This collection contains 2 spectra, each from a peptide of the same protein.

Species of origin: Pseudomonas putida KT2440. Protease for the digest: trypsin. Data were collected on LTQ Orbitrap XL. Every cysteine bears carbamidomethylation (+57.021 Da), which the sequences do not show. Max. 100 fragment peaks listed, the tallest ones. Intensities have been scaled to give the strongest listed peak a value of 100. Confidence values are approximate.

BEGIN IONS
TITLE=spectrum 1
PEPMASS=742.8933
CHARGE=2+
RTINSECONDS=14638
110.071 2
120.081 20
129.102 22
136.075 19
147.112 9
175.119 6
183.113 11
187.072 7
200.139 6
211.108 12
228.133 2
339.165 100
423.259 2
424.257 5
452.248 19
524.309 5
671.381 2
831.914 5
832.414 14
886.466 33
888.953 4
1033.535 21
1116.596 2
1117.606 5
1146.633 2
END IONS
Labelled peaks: 120.08 -> imm F, 129.10 -> y1-H2O+, 136.08 -> imm Y, 147.11 -> y1+, 183.11 -> a2+, 200.14 -> int(VQ-CO), 211.11 -> b2+, 228.13 -> int(VQ), 339.17 -> b3+, 423.26 -> y3+, 424.26 -> a4+, 452.25 -> b4+, 524.31 -> y4+, 671.38 -> y5+, 886.47 -> y7+, 1033.54 -> y8+, 1146.63 -> y9+
Suggested sequence: [Gln->pyro-Glu]-QVQLFSQFTYIK [confident, 99%]

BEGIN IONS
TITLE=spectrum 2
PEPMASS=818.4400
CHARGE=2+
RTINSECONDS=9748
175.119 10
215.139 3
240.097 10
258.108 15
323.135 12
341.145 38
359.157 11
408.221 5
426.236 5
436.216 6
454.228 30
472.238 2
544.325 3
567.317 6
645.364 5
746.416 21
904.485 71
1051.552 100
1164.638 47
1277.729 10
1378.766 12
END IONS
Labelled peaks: 175.12 -> y1+, 215.14 -> int(TL), 240.10 -> b2-H2O+, 258.11 -> b2+, 341.15 -> b3-H2O+, 359.16 -> b3+, 454.23 -> b4-H2O+, 472.24 -> b4+, 544.33 -> y6+, 567.32 -> b5-H2O+, 645.36 -> y7+, 746.42 -> y8+, 904.49 -> y10+, 1051.55 -> y11+, 1164.64 -> y12+, 1277.73 -> y13+, 1378.77 -> y14+
Suggested sequence: EQTLLFSATTGGAALR [confident, 99%]

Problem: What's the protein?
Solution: ATP-dependent DEAD-box RNA helicase require for 50S ribosomal subunit biogenesis (srmB, Q88ED3).

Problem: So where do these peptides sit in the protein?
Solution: QVQLFSQFTYIK (90-101), EQTLLFSATTGGAALR (177-192).

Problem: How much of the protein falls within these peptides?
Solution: 6% of the sequence (28 out of 440 residues).